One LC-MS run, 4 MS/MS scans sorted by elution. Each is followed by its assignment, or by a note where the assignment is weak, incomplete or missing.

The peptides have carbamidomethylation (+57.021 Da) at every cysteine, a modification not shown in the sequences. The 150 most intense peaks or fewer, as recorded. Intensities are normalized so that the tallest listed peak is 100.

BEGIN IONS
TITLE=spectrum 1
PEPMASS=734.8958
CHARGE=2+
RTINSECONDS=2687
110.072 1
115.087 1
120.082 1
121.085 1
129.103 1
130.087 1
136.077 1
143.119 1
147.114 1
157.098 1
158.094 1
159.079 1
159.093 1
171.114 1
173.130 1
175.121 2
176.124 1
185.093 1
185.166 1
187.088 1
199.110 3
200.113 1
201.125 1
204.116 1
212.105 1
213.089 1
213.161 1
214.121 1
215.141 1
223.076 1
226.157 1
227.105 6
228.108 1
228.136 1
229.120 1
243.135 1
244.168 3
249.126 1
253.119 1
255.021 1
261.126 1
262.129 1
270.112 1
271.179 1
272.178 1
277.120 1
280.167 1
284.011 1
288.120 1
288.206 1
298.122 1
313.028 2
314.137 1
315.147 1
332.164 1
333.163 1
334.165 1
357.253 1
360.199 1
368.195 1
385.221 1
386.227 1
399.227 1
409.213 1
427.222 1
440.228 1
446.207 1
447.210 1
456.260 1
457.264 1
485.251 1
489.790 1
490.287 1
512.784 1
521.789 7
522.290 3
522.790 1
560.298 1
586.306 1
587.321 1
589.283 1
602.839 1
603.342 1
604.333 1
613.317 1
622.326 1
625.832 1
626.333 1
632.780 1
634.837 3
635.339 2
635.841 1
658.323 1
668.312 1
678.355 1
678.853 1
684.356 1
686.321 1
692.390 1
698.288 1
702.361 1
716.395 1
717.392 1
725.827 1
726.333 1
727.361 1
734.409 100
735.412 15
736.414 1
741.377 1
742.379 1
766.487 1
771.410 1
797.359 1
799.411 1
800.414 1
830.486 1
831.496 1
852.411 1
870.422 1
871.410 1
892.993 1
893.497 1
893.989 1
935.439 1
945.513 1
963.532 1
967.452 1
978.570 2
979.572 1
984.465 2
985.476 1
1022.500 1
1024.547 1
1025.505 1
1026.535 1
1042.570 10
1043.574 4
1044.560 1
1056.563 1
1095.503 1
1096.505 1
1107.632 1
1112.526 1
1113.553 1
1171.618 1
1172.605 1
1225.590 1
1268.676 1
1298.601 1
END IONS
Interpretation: LSPEPDGGLM[Oxidation]VLPK
Match probability: 99%
Modified residues: oxidation on M10
Ions assigned: y1 147.114, y2 244.168, y3 357.253, y8 830.486, y9 945.513, y10 1042.570, y10²⁺ 521.789, y11 1171.618, y11²⁺ 586.306, y12 1268.676, y12²⁺ 634.837, y13²⁺ 678.355, b2 201.125, b4 427.222, y1-H2O 129.103, y1-NH3 130.087, y2-H2O 226.157, y8-CH4SO 766.487, y10-CH4SO 978.570, y10-H2O 1024.547, y10-CH4SO²⁺ 489.790, y10-H2O²⁺ 512.784, y12-CH4SO²⁺ 602.839, y12-H2O²⁺ 625.832, b3-H2O 280.167, b4-H2O 409.213, a2 173.130, a4 399.227, internal GGL 228.136, internal PDG 270.112, internal SPE 314.137, internal LM[Oxidation]V 360.199, y10-CH4SO²⁺ iso1 490.287, y10²⁺ iso1 522.290, y10²⁺ iso2 522.790, y12-CH4SO²⁺ iso1 603.342, y12-H2O²⁺ iso1 626.333, y12²⁺ iso1 635.339, y12²⁺ iso2 635.841, y13²⁺ iso1 678.853, y8 iso1 831.496, y10-CH4SO iso1 979.572, y10 iso1 1043.574

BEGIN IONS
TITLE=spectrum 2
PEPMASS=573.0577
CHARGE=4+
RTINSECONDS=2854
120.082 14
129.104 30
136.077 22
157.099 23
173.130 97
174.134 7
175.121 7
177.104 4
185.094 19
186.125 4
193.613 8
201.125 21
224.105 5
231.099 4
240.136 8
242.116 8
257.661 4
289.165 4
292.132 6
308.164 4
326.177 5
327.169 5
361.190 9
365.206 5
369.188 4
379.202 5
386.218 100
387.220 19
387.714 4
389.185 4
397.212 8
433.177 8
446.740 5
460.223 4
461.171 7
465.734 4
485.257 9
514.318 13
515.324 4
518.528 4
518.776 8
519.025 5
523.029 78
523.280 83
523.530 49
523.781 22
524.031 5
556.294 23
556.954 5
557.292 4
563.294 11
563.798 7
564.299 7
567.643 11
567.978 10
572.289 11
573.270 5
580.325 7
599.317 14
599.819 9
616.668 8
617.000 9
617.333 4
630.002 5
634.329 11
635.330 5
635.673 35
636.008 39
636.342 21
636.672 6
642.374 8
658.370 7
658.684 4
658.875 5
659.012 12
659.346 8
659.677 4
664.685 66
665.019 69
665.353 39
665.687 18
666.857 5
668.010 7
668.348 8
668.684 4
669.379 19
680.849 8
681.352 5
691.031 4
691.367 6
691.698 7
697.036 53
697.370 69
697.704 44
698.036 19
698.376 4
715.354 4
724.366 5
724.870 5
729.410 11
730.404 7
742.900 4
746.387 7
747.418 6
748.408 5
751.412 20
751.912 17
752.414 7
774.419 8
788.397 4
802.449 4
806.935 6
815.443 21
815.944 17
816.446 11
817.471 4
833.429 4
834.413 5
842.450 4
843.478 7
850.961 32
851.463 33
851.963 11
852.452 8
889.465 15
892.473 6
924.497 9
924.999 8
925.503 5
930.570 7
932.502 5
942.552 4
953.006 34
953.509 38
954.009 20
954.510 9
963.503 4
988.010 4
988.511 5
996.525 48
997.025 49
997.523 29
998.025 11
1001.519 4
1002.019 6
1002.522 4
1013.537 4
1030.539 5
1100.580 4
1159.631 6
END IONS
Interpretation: SLPSGFAQWRPVAYSQKPGGR
Match probability: 99%
Modified residues: none
Ions assigned: y1 175.121, y3 289.165, y4 386.218, y4²⁺ 193.613, y5 514.318, y5²⁺ 257.661, y6 642.374, y7 729.410, y7²⁺ 365.206, y8 892.473, y8²⁺ 446.740, y9 963.503, y11 1159.631, y11²⁺ 580.325, y12²⁺ 658.370, y13²⁺ 751.412, y14²⁺ 815.443, y15²⁺ 850.961, y15³⁺ 567.643, y16²⁺ 924.497, y16³⁺ 616.668, y17²⁺ 953.006, y17³⁺ 635.673, y18²⁺ 996.525, y18³⁺ 664.685, y19³⁺ 697.036, y19⁴⁺ 523.029, b2 201.125, b8 788.397, y4-NH3 369.188, y10-NH3²⁺ 523.280, y13-NH3²⁺ 742.900, y14-NH3²⁺ 806.935, y15-NH3²⁺ 842.450, y18-NH3²⁺ 988.010, a2 173.130, internal PS-CO 157.099, internal PS 185.094, internal PSG-H2O 224.105, internal PSG 242.116, internal SGF 292.132, internal PSGF 389.185, internal PSGFA 460.223, imm. F 120.082, imm. Y 136.077, a2 iso1 174.134, y4 iso1 387.220, y5 iso1 515.324, y10-NH3²⁺ iso1 523.781, y15³⁺ iso1 567.978, y16³⁺ iso1 617.000, y16³⁺ iso2 617.333, y17³⁺ iso1 636.008, y17³⁺ iso2 636.342, y17³⁺ iso3 636.672, y12²⁺ iso1 658.875, y18³⁺ iso1 665.019, y18³⁺ iso2 665.353, y18³⁺ iso3 665.687, y19³⁺ iso1 697.370, y19³⁺ iso2 697.704, y19³⁺ iso3 698.036, y13²⁺ iso1 751.912, y13²⁺ iso2 752.414, y14²⁺ iso1 815.944, y14²⁺ iso2 816.446, y15²⁺ iso1 851.463, y15²⁺ iso2 851.963, y16²⁺ iso1 924.999, y16²⁺ iso2 925.503, y17²⁺ iso1 953.509, y17²⁺ iso2 954.009, y17²⁺ iso3 954.510, y18-NH3²⁺ iso1 988.511, y18²⁺ iso1 997.025, y18²⁺ iso2 997.523, y18²⁺ iso3 998.025

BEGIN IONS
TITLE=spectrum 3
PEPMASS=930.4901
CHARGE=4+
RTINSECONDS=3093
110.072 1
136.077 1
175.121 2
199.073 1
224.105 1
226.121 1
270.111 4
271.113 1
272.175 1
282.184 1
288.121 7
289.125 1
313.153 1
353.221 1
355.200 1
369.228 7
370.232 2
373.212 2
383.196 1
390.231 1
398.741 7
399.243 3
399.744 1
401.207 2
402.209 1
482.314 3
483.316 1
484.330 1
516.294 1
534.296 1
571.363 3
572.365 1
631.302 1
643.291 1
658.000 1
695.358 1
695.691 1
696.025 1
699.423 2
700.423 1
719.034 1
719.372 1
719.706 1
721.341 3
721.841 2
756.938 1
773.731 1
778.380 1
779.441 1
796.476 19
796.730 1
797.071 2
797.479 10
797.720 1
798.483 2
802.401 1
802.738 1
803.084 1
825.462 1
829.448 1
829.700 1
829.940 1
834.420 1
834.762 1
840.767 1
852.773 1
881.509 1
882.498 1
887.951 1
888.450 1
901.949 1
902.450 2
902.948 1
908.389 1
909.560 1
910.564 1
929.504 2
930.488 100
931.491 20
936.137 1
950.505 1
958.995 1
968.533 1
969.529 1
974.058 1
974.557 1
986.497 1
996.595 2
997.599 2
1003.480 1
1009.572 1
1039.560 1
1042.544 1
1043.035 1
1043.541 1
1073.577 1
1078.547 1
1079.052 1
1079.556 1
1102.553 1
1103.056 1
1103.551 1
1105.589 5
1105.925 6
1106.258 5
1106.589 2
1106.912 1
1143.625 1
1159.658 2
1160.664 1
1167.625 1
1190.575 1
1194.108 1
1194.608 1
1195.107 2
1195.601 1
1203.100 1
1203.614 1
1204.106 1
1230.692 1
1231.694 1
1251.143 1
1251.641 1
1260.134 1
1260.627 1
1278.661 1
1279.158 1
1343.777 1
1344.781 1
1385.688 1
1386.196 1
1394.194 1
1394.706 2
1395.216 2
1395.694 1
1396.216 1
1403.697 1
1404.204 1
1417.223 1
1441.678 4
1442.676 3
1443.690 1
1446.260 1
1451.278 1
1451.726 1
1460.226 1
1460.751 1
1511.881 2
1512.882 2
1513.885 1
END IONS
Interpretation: [Carbamyl]-YSQKPGGRESALPCQASPLHPALAYSLPQSPIVR
Match probability: 90%
Modified residues: carbamylation on the N-terminus
Ions assigned: y1 175.121, y4 484.330, y5 571.363, y6 699.423, y7 796.476, y7²⁺ 398.741, y8 909.560, y9 996.595, y10 1159.658, y11 1230.692, y12 1343.777, y14 1511.881, y16²⁺ 881.509, y7-NH3 779.441, y7-NH3²⁺ 390.231, precursor⁴⁺ 930.488, internal ESA-H2O 270.111, internal ALP 282.184, internal ESA 288.121, internal PQS 313.153, internal PALA 353.221, internal ESAL 401.207, imm. H 110.072, imm. Y 136.077, internal ESA-H2O iso1 271.113, internal ESA iso1 289.125, y7²⁺ iso1 399.243, y7²⁺ iso2 399.744, internal ESAL iso1 402.209, y5 iso1 572.365, y6 iso1 700.423, y7 iso1 797.479, y7 iso2 798.483, y8 iso1 910.564, y9 iso1 997.599, y10 iso1 1160.664, y11 iso1 1231.694, y12 iso1 1344.781, y14 iso1 1512.882, y14 iso2 1513.885

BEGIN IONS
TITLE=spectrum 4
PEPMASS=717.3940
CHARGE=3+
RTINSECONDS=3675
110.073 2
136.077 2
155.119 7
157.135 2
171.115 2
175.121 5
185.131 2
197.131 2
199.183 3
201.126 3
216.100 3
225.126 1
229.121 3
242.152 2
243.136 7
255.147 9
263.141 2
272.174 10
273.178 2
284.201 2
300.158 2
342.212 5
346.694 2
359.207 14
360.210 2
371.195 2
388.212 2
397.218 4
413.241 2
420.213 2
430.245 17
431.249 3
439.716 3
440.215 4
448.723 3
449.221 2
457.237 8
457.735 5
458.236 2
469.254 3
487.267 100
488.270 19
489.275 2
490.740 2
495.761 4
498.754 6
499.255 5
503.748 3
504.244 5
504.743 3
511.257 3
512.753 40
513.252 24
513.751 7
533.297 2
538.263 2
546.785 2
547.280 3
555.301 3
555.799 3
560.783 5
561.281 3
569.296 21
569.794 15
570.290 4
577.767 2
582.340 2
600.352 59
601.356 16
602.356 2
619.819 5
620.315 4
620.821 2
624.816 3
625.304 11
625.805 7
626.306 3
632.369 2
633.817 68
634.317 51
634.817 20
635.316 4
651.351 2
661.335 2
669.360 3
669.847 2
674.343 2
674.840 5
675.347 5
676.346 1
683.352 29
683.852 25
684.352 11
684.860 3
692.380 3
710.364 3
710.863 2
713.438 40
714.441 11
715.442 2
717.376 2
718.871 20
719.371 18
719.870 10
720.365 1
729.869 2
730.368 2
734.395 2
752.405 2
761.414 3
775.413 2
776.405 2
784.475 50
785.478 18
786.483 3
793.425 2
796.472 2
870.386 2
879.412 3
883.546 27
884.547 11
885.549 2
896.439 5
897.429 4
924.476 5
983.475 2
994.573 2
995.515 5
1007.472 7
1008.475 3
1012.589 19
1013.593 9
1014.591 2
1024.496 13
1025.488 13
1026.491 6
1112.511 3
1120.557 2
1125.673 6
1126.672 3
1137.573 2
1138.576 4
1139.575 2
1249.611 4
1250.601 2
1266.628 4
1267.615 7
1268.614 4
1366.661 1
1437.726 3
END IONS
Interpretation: [Acetyl]-KGDSVALAVQNQLSIPQSPR
Match probability: 70%
Lower-ranked matches: [Acetyl]-KGDSVALAVQNQLSPIQSPR 5%; K[Acetyl]GDSVALAVQNQLSIPQSPR 5%
Ions assigned (first sequence): y1 175.121, y2 272.174, y3 359.207, y4 487.267, b1 171.115, y2-NH3 255.147, y4-H2O 469.254, b5-H2O 511.257, y2 iso1 273.178, y3 iso1 360.210, y4 iso1 488.270, y4 iso2 489.275

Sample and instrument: The sample is from Homo sapiens. Spectra were acquired by HCD fragmentation.